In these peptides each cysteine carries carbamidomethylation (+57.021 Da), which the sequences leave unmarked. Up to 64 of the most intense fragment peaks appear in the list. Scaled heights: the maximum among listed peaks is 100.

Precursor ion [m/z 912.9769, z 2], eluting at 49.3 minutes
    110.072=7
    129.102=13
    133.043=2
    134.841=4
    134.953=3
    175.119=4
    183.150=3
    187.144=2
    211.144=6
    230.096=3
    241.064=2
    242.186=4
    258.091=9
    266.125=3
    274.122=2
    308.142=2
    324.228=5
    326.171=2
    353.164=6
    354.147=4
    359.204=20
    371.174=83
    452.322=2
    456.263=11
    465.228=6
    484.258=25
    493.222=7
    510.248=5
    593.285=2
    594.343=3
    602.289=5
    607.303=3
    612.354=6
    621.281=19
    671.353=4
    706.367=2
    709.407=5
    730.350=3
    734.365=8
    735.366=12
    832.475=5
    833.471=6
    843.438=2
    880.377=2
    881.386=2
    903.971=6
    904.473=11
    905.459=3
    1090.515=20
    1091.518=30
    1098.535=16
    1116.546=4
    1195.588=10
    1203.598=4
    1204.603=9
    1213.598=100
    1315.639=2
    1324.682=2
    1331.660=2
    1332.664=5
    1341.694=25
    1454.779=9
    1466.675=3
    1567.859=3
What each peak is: y1 +R at 175.12, y6 at 730.35, y7 +L at 843.44, y9 +W[+15.9949]A at 1116.55, y10 +P at 1213.60, y10²⁺ at 607.30, y11 +K at 1341.69, y11²⁺ at 671.35, y12 +L at 1454.78, y13 +L at 1567.86, b2 +CP at 258.09, b3 +L at 371.17, b4 +L at 484.26, b5 +K at 612.35, b6 +P at 709.41, y9-H2O at 1098.54, y10-H2O at 1195.59, b3-H2O at 353.16, b5-H2O at 594.34, a1 at 133.04, a2 at 230.10, a4 at 456.26, precursor-H2O²⁺ at 903.97, PL-CO internal at 183.15, PL internal at 211.14, LK internal at 242.19, PLL internal at 324.23, PLLK internal at 452.32, precursor-H2O²⁺ 13C at 904.47
Matches: {"CPLLKPW[+15.9949]ALTFSYGR": 0.75, "another sequence or form": 0.25}

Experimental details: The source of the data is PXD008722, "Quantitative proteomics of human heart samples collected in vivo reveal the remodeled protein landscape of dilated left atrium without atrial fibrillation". The origin of the sample is Homo sapiens. The protease used was trypsin. The instrument was Q Exactive, and the fragmentation method was HCD.